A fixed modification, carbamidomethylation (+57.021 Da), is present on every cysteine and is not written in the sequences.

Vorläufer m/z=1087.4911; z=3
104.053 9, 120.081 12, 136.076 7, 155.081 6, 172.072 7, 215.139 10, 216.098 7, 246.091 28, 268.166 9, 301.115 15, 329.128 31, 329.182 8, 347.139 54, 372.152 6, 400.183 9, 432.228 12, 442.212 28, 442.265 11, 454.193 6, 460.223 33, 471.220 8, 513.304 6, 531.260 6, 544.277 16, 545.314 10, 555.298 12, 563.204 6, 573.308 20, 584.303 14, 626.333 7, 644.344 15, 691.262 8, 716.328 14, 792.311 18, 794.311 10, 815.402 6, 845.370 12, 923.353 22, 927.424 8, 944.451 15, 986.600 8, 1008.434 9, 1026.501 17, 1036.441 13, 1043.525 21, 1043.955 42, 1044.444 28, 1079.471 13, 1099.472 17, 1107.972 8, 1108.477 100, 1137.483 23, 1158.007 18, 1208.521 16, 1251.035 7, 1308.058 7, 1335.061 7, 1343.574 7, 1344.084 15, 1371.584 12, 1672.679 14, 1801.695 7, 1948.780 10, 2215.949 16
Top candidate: MNTLLANGEVPGLFEGDEYATLMTQ(+0.98)CKEGA
Probability correct: 0.60
Competing matches: MNTLLANGEVPGLFEGDEYATLMTQCKEGA with an M+1 precursor (prob. 0.30)
From protein: Cytoplasmic dynein 1 heavy chain 1 (DYNC1H1, Q14204) | Taxon: Homo sapiens | Neutral mass: 3259.451 Da
Matched peaks under the best match: immonium M (104.05); immonium F (120.08); immonium Y (136.08); b2 (246.09); internal PGL (268.17); internal NGE (301.12); b3-H2O (329.13); internal NTL (329.18); b3 (347.14); internal ANGE (372.15); internal NGEV (400.18); a4 (432.23); b4-H2O (442.21); internal NTLL (442.27); b4 (460.22); internal PGLFE (544.28); a5 (545.31); b5-H2O (555.30); b5 (573.31); b6-H2O (626.33); b6 (644.34); b8 (815.40); b9-NH3 (927.42); b9 (944.45); b10-NH3 (1026.50); b10 (1043.53)

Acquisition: In terms of species, the sample is from Homo sapiens. The sample: material: cells; strain: 143B.TK- and its rho0 derivative (mixed); method: SILAC labelling, Q Exactive; silac mix: rho0 cells versus parental 143B.TK- cells. Fragmentation technique: HCD.